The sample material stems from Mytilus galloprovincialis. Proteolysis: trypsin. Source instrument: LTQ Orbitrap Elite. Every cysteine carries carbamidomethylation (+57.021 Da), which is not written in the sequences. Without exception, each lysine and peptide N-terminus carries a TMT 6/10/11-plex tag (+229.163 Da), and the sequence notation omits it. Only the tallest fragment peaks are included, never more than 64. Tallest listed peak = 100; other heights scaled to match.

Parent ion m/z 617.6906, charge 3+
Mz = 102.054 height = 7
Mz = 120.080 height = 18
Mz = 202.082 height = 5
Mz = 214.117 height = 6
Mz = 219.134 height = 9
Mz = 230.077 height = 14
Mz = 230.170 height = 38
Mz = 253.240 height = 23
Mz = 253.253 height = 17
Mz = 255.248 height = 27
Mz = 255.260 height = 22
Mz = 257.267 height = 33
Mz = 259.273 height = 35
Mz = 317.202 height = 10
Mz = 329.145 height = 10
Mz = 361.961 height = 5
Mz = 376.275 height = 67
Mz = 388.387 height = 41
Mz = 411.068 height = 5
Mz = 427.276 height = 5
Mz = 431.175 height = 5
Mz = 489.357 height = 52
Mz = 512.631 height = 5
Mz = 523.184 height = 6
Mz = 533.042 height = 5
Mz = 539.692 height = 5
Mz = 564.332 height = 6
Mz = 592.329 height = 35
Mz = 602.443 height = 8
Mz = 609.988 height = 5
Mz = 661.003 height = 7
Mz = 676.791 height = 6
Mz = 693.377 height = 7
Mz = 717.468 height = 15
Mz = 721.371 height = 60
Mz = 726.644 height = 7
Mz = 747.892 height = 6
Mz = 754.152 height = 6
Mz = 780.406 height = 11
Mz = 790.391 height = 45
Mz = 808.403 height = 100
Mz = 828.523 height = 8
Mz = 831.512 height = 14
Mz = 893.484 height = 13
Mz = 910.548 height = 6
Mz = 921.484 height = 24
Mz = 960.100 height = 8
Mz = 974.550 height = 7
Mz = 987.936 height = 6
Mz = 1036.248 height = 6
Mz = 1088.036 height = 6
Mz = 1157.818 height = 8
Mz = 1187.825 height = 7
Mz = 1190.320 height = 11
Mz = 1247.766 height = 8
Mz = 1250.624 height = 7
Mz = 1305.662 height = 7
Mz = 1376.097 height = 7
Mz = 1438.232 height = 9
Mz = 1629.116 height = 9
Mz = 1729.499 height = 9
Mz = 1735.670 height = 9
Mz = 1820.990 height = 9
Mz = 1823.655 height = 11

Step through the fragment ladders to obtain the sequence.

Precursor at m/z 617.6906 and 3+, hence neutral mass 1850.050 Da.

Stepping through the y ions from the C-terminus, beginning from water plus a proton (19.018):
y1 376.275: +357.257 = K(+229.16)
y2 489.357: +113.082 = L/I
y3 602.443: +113.086 = L/I
y4 717.468: +115.025 = D
y5 831.512: +114.044 = N
From the last y ion to the whole peptide (MH+): 1019.55 = a stretch of undetermined residues

b ladder from the N-terminus, baseline proton = 1.007:
b1 317.202: +316.195 = S with the terminal +229.16
b3 592.329: +275.127 = possibly F + Q (order not shown)
b4 721.371: +129.042 = E
b5 808.403: +87.032 = S
b6 921.484: +113.081 = L/I

Joining the ladders at b 921.484 and y 831.512: 99.07 = V

From these steps alone: S[275.127]ESLVNDLLK. Leu and Ile weigh the same, so both are written L.

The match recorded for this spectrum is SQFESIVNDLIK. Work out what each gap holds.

275.127 = QF (calculated 275.127)
The whole peptide comes to 1850.056 Da, against 1850.050 measured.

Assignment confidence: confident
Assignments:
imm E: 102.054
imm F: 120.080
int. ND-CO: 202.082
int. VN: 214.117
int. ND: 230.077
tag ion: 230.170
b(1): 317.202
int. VND: 329.145
y(1): 376.275
y(2): 489.357
a(3): 564.332
b(3): 592.329
y(3): 602.443
a(4): 693.377
y(4): 717.468
b(4): 721.371
a(5): 780.406
b(5)-H2O: 790.391
b(5): 808.403
y(5): 831.512
b(6): 921.484